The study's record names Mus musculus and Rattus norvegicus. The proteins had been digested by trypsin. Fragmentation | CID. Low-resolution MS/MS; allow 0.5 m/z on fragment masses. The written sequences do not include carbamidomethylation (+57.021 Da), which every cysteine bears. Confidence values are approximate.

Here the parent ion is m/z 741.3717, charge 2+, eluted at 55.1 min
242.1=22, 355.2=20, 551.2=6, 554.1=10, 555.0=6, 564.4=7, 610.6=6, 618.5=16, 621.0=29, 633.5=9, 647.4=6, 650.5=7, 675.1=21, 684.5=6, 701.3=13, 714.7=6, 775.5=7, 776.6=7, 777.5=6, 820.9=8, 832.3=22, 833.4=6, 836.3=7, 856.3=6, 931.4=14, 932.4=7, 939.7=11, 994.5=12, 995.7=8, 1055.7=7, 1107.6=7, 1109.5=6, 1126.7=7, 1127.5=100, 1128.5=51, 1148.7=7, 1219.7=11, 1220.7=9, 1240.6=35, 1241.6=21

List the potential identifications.
IQLPVVMHTEAED (0.99)

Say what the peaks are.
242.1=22 [b2], 355.2=20 [b3], 551.2=6 [unassigned], 554.1=10 [unassigned], 555.0=6 [unassigned], 564.4=7 [unassigned], 610.6=6 [unassigned], 618.5=16 [unassigned], 621.0=29 [y11++], 633.5=9 [b6-NH3], 647.4=6 [unassigned], 650.5=7 [b6], 675.1=21 [b12++], 684.5=6 [unassigned], 701.3=13 [y6], 714.7=6 [unassigned], 775.5=7 [unassigned], 776.6=7 [unassigned], 777.5=6 [unassigned], 820.9=8 [unassigned], 832.3=22 [y7], 833.4=6 [y7 isotope], 836.3=7 [unassigned], 856.3=6 [unassigned], 931.4=14 [y8], 932.4=7 [y8 isotope], 939.7=11 [unassigned], 994.5=12 [unassigned], 995.7=8 [unassigned], 1055.7=7 [unassigned], 1107.6=7 [unassigned], 1109.5=6 [y10-H2O], 1126.7=7 [unassigned], 1127.5=100 [y10], 1128.5=51 [y10 isotope], 1148.7=7 [b10], 1219.7=11 [b11], 1220.7=9 [b11 isotope], 1240.6=35 [y11], 1241.6=21 [y11 isotope]

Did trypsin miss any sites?
None.

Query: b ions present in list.
b2, b3, b6, b10, b11 and b12.

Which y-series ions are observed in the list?
y6, y7, y8, y10 and y11.